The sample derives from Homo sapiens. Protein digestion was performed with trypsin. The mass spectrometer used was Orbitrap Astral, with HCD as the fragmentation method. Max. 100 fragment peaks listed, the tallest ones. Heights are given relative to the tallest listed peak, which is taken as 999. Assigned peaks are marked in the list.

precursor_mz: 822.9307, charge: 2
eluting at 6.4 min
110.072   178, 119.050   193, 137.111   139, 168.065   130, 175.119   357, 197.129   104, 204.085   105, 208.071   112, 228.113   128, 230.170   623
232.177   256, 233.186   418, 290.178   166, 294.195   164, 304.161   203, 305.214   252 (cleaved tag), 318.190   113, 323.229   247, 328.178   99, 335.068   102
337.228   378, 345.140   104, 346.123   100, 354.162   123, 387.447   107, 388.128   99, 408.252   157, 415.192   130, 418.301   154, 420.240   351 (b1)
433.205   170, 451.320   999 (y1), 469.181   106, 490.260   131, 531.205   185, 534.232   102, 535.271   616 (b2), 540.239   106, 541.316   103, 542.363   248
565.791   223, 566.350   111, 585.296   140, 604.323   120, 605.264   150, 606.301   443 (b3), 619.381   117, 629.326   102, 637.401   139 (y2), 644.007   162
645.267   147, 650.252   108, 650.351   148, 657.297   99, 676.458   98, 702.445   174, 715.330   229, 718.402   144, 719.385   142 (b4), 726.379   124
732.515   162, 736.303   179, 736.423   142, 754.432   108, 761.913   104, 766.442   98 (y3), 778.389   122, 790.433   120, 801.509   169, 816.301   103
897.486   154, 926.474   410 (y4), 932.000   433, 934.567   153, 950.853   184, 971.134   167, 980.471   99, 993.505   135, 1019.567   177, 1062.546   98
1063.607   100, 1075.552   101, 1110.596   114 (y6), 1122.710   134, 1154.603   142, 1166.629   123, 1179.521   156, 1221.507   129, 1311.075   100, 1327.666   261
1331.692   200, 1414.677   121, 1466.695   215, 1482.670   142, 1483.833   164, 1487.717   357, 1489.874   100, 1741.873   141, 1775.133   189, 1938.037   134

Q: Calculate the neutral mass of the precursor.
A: 1643.847 Da, which is the difference m/z − 1.00728 multiplied by 2.

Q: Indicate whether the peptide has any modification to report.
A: Yes, it carries a TMTpro tag on the N-terminus, carbamidomethylation on C5 and a TMTpro tag on K8.

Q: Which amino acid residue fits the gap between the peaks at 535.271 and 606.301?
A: The spacing of 71.030 matches alanine (A), whose residue mass is 71.037.

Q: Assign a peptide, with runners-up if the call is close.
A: (tmtpro)-DDAIC(cam)EWK(tmtpro)
Match confidence: near certain, 99%

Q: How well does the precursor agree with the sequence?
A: Compared with the calculated m/z (822.9310), the error amounts to -0.4 ppm.

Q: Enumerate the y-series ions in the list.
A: y1, y2, y3, y4 and y6.

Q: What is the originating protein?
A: Nucleoside diphosphate kinase homolog 7 (NME7, Q9Y5B8), residues 166 to 173.

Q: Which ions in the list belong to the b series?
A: b1, b2, b3 and b4.